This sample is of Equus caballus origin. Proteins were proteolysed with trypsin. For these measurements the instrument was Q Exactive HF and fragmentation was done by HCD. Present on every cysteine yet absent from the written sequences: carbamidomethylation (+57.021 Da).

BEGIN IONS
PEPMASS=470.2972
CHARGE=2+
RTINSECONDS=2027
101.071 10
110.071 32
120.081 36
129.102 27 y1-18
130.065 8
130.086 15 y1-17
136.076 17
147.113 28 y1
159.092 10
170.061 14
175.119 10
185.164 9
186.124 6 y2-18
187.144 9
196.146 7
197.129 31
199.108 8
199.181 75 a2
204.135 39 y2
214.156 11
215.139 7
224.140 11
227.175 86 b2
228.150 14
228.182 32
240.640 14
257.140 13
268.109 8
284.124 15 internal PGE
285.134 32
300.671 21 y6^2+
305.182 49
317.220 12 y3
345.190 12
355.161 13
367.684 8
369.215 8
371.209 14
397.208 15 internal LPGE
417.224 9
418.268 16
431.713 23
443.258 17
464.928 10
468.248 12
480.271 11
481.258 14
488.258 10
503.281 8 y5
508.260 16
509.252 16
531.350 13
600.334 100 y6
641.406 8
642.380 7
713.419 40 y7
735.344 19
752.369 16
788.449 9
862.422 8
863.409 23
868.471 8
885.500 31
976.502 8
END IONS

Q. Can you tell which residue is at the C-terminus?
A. Lysine [K].

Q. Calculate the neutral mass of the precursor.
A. Result 938.580 Da; calc: (m/z − 1.00728) × 2.

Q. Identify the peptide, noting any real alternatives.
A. LLLPGEIGK - 99%
Another precursor seems to contribute: QLFHPEQLITGK, charge 3, m/z 470.93; its peaks: y3 305.182, y4 418.268, y5 531.350, b6 752.369, y7 788.449, y8 885.500